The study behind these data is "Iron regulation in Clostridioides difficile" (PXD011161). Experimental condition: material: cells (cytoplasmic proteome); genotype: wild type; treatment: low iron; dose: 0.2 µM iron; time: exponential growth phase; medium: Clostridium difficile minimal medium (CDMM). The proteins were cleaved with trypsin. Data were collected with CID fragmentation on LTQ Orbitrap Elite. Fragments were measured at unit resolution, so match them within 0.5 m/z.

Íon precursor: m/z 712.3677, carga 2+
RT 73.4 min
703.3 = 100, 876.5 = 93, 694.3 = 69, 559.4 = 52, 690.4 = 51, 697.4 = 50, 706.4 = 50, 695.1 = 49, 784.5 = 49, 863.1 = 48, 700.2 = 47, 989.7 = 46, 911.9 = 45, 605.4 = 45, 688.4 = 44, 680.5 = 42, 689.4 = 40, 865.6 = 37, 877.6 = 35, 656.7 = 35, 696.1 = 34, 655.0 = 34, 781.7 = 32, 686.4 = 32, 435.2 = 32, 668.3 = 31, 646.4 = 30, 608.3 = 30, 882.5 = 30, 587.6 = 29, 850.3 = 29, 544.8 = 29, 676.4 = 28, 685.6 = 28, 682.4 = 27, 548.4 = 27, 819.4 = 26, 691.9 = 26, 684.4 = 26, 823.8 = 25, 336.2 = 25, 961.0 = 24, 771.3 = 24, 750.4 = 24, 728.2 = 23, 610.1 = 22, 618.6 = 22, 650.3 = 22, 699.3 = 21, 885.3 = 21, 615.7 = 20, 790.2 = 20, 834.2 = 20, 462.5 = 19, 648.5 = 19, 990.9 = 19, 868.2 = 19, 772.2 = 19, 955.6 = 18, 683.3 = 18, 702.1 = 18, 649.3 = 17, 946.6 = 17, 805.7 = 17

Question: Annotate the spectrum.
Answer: 703.3 precursor-H2O²⁺, 876.5 y8, 559.4 y5, 706.4 y6, 989.7 y9, 605.4 b6, 865.6 b8, 877.6 y8 13C, 655.0 y12²⁺, 435.2 b4, 548.4 b5, 819.4 y7, 336.2 b3, 990.9 y9 13C

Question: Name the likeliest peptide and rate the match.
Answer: DGYVLGIFPEGTR
Chance of being right: 0.99

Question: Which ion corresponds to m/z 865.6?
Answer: At m/z 865.6 the ion is b8, which denotes the first 8 residues (DGYVLGIF), charge 1+.